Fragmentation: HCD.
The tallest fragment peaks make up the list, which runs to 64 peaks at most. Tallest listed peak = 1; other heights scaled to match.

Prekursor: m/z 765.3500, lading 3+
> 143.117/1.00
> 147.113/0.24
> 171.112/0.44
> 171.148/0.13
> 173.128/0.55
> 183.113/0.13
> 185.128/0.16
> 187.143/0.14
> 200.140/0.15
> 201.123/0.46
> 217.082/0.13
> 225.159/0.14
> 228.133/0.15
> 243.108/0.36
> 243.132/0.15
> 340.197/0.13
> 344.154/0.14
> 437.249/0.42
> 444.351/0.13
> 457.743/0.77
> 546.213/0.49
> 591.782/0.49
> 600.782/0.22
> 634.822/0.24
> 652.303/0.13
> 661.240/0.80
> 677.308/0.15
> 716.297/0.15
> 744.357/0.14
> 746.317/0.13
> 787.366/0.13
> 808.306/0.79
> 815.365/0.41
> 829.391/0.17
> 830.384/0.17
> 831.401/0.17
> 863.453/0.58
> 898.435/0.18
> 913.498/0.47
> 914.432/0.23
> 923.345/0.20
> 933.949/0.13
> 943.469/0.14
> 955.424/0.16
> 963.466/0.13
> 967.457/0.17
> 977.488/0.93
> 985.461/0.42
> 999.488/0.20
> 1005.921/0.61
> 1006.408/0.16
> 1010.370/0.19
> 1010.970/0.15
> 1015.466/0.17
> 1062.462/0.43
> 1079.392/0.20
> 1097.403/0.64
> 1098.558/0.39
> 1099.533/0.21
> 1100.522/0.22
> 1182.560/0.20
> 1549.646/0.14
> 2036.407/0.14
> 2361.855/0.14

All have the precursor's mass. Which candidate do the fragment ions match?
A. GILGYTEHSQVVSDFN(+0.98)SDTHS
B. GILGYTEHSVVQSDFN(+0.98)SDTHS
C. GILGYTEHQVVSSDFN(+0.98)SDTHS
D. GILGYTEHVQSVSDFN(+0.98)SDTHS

Answer C: GILGYTEHQVVSSDFN(+0.98)SDTHS. b and y ion matches: 10 for A, 10 for B, 13 for C and 11 for D.

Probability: 90%
Identified fragments:
ion	m/z
a2	143.117
b2	171.112
y2	243.108
y3	344.154
y5	546.213
y6	661.240
y7	808.306
y8	923.345
b9	999.488
y18²⁺	1005.921
y9	1010.370
y19²⁺	1062.462
y10-H2O	1079.392
y10	1097.403
b10	1098.558